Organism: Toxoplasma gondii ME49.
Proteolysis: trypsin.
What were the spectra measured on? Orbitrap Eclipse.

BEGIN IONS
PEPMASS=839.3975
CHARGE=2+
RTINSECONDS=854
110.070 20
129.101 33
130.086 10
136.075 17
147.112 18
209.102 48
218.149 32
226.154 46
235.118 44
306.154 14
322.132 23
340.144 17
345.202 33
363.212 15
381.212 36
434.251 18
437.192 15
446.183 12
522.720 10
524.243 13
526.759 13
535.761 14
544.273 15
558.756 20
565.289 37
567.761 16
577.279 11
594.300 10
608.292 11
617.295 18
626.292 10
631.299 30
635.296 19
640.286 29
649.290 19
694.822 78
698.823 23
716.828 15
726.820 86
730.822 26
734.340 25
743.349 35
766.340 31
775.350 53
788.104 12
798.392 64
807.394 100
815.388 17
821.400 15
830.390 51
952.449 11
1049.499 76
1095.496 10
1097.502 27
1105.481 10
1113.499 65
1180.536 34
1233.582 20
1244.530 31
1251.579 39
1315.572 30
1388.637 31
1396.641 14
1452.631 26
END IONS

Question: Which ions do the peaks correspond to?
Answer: {"immonium H": 110.070, "y1-H2O": 129.101, "y1-NH3": 130.086, "immonium Y": 136.075, "y1": 147.112, "int HA": 209.102, "y2": 218.149, "b2": 226.154, "int PH": 235.118, "int PHA": 306.154, "int HAM": 340.144, "b3-H2O": 345.202, "b3": 363.212, "y3": 381.212, "b4": 434.251, "int PHAM": 437.192, "b9^2+": 524.243, "y4": 544.273, "b10-H2O^2+": 558.756, "b5": 565.289, "b10^2+": 567.761, "y5": 631.299, "b11-H2O^2+": 640.286, "b11^2+": 649.290, "y12-CH4SO^2+": 694.822, "y12^2+": 726.820, "b12^2+": 730.822, "y13-CH4SO^2+": 743.349, "b13^2+": 766.340, "y13^2+": 775.350, "precursor-CH4SO^2+": 807.394, "y7-CH4SO": 815.388, "precursor-H2O^2+": 830.390, "y8-CH4SO": 952.449, "y9-CH4SO": 1049.499, "y9-H2O": 1095.496, "y9": 1113.499, "y10-CH4SO": 1180.536, "b11-CH4SO": 1233.582, "y10": 1244.530, "y11-CH4SO": 1251.579, "y11": 1315.572, "y12-CH4SO": 1388.637, "b12-CH4SO": 1396.641, "y12": 1452.631}

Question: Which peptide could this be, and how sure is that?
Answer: KPHAMPHTM(ox)SYYAK
Probability correct: 0.98

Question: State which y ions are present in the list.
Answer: y1, y2, y3, y4, y5, y9, y10, y11, y12 and y13.

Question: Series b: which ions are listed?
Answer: b2, b3, b4, b5, b9, b10, b11, b12 and b13.

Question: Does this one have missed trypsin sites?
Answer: None were missed.